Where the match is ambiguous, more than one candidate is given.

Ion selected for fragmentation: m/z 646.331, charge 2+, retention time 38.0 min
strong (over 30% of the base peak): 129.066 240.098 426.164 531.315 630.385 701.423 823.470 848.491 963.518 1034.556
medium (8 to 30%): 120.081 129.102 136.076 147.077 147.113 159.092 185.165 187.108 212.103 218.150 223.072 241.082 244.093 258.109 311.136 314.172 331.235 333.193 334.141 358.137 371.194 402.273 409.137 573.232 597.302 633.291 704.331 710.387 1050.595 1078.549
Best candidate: EQADFAVEALAK
Certainty: 99%
PTMs: none; Formula: C57H90N14O20; Precursor neutral mass: 1290.647 Da; Residues whose order the peaks leave open: E1-Q2
Fragment ions: {"y1": 147.113, "y2": 218.150, "y3": 331.235, "y4": 402.273, "y5": 531.315, "y6": 630.385, "y7": 701.423, "y8": 848.491, "y9": 963.518, "y10": 1034.556, "b2": 258.109, "y1-H2O": 129.102, "b2-H2O": 240.098, "b2-NH3": 241.082, "b3-H2O": 311.136, "b4-H2O": 426.164, "b5-H2O": 573.232, "int. EAL": 314.172, "int. ADF": 334.141, "int. AVEA": 371.194, "imm. F": 120.081}

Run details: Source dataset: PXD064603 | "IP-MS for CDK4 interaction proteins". The sample analysed here came from Homo sapiens. The sample: strain: HEK-293T; material: cells; genotype: Flag-CDK4 overexpression; treatment: anti-Flag immunoprecipitation; time: 48 h after transfection; extract: Flag M2-agarose pull-down, SDS-PAGE. The protein sample was treated with trypsin for digestion. Peptides were fragmented with HCD and the spectra were recorded on Orbitrap Fusion Lumos.